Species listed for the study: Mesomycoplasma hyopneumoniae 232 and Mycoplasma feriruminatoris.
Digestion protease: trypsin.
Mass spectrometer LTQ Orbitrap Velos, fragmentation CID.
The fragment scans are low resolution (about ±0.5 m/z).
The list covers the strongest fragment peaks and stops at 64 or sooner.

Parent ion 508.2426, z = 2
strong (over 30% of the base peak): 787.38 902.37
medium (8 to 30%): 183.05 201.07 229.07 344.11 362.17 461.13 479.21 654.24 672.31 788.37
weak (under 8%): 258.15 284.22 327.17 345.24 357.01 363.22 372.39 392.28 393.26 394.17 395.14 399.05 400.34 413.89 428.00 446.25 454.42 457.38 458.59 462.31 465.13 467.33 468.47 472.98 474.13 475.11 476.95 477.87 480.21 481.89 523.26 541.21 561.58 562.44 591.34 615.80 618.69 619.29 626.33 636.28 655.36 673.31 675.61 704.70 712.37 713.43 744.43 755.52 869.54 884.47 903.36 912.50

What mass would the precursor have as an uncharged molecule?
By the relation M = (m/z − 1.00728) × 2, M is 1014.471 Da.

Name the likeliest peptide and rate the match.
LDDYFSQK (95%)

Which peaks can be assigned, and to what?
362.17 (y3); 672.31 (y5); 787.38 (y6); 902.37 (y7); 229.07 (b2); 344.11 (b3); 654.24 (b5); 258.15 (y2-NH3); 636.28 (b5-H2O); 201.07 (a2); 479.21 (a4); 363.22 (y3 M+1); 673.31 (y5 M+1); 788.37 (y6 M+1); 903.36 (y7 M+1)

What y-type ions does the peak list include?
y3, y5, y6 and y7.

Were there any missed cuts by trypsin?
No.

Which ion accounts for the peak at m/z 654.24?
For m/z 654.24, the assignment is b5: the first 5 residues (LDDYF), charge 1+.

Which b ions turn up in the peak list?
b2, b3 and b5.